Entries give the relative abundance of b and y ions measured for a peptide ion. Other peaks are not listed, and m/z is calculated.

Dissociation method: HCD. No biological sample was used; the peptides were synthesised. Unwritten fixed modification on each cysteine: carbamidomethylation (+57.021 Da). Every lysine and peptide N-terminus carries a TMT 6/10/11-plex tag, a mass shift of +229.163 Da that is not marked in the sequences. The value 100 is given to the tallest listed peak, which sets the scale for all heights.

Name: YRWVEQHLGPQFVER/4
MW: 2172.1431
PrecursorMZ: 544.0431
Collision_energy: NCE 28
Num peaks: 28
175.119 10 y1
275.171 2 b2(2+)
304.162 3 y2
388.208 48 y6(2+)
403.230 10 y3
410.219 20 b7(3+)
416.719 16 y7(2+)
447.914 13 b8(3+)
466.921 37 b9(3+)
473.261 18 y8(2+)
482.266 7 b5(2+)
499.272 4 b10(3+)
541.958 22 b11(3+)
546.295 29 b6(2+)
550.298 29 y4
590.981 6 b12(3+)
605.820 2 y10(2+)
614.825 100 b7(2+)
667.018 1 b14(3+)
671.367 18 b8(2+)
678.357 10 y5
699.878 27 b9(2+)
775.410 15 y6
812.433 2 b11(2+)
812.915 2 y13(2+)
832.431 26 y7
945.515 2 y8
1091.583 2 b6

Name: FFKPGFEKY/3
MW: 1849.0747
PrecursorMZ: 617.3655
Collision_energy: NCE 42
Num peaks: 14
377.239 47 b1
441.286 21 b3(2+)
518.323 6 b5(2+)
524.307 34 b2
539.339 31 y2
591.857 5 b6(2+)
656.379 14 b7(2+)
663.895 13 y7(2+)
668.382 16 y3
737.429 10 y8(2+)
815.450 14 y4
872.472 16 y5
881.565 11 b3
969.524 100 y6

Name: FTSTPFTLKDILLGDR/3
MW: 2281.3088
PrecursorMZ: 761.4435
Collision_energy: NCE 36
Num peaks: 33
175.119 100 y1
290.146 3 y2
347.167 13 y3
377.239 33 b1
460.251 11 y4
478.286 16 b2
565.318 19 b3
573.336 12 y5
579.856 7 y8(2+)
636.398 7 y9(2+)
666.366 44 b4
686.420 64 y6
686.922 8 y10(2+)
741.442 17 b9(2+)
798.956 70 b10(2+)
801.446 13 y7
808.982 29 y12(2+)
855.498 18 b11(2+)
859.506 7 y13(2+)
903.022 11 y14(2+)
910.487 8 b6
912.040 18 b12(2+)
953.546 20 y15(2+)
968.582 8 b13(2+)
997.092 2 b14(2+)
1011.535 5 b7
1054.606 36 b15(2+)
1124.619 3 b8
1158.704 7 y8
1271.788 4 y9
1372.836 3 y10
1519.905 1 y11
1616.957 7 y12

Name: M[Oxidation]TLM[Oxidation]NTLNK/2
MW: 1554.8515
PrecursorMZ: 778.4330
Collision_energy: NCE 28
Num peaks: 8
376.276 100 y1
377.206 75 b1
478.253 50 b2
490.319 100 y2
591.337 25 b3
603.403 50 y3
704.450 25 y4
818.493 50 y5